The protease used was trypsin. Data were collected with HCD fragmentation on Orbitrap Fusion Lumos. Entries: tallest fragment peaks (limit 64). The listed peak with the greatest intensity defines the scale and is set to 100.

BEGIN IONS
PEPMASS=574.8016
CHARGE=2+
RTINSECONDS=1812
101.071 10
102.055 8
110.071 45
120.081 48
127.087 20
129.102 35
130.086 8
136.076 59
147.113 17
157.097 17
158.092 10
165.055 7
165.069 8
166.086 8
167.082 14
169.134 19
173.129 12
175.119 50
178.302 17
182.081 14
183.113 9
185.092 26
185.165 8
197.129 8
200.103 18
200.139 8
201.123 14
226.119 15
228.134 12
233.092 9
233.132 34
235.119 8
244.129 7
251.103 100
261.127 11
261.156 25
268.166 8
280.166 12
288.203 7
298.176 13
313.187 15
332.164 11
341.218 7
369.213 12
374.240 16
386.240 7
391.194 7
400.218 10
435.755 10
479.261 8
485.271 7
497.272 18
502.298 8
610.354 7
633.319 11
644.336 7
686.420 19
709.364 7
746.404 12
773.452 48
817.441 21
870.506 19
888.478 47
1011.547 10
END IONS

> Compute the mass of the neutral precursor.
It comes to 1147.589 Da, via (m/z − 1.00728) × 2.

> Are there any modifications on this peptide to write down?
Affirmative: oxidation on M1.

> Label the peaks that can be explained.
175.119 [y1], 391.194 [y3], 633.319 [y5], 746.404 [y6], 817.441 [y7], 888.478 [y8], 261.127 [b2], 332.164 [b3], 158.092 [y1-NH3], 400.218 [y7-H2O++], 197.129 [b2-CH4SO], 268.166 [b3-CH4SO], 233.132 [a2], 102.055 [imm. E]

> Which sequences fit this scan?
#1 M[Oxidation]IAALLETDR (0.99)

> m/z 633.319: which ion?
The ion y5 accounts for m/z 633.319: the last 5 residues (LETDR), charge 1+.